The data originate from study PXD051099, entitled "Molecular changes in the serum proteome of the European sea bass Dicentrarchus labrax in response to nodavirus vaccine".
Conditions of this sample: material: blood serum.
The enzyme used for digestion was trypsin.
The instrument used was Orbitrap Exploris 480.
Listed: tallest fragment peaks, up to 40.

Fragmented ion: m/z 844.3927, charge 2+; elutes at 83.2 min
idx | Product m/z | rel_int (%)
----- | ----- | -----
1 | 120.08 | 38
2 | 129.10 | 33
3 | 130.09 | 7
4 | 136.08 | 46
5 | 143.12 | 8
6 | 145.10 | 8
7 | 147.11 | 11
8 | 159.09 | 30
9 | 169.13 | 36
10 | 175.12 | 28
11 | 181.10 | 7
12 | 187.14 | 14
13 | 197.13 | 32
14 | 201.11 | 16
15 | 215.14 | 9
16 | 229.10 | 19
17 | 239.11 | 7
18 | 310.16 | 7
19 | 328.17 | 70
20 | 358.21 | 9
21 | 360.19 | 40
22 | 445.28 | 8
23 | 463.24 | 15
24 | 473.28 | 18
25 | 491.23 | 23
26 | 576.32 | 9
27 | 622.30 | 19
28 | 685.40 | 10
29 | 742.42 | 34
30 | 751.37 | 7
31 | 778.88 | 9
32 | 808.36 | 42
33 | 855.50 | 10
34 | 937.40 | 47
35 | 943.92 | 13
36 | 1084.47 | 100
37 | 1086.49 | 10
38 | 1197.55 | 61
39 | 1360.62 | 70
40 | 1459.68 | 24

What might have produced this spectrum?
1. MPVYLFEGESWSSR: very high, 99%

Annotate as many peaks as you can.
m/z 120.08: imm(F)
m/z 136.08: imm(Y)
m/z 159.09: imm(W)
m/z 169.13: internal PV-CO
m/z 175.12: y1
m/z 197.13: internal PV
m/z 201.11: a2
m/z 229.10: b2
m/z 310.16: b3-H2O
m/z 328.17: b3
m/z 360.19: internal PVY
m/z 463.24: a4
m/z 491.23: b4
m/z 622.30: y5
m/z 778.88: y13(2+)
m/z 808.36: y7
m/z 937.40: y8
m/z 1084.47: y9
m/z 1197.55: y10
m/z 1360.62: y11
m/z 1459.68: y12

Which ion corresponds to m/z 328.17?
Identity of m/z 328.17: b3 - the first 3 residues (MPV), charge 1+.

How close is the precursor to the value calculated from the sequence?
m/z calculated: 844.3929. Resulting error: -0.2 ppm.

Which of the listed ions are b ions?
b2, b3 and b4.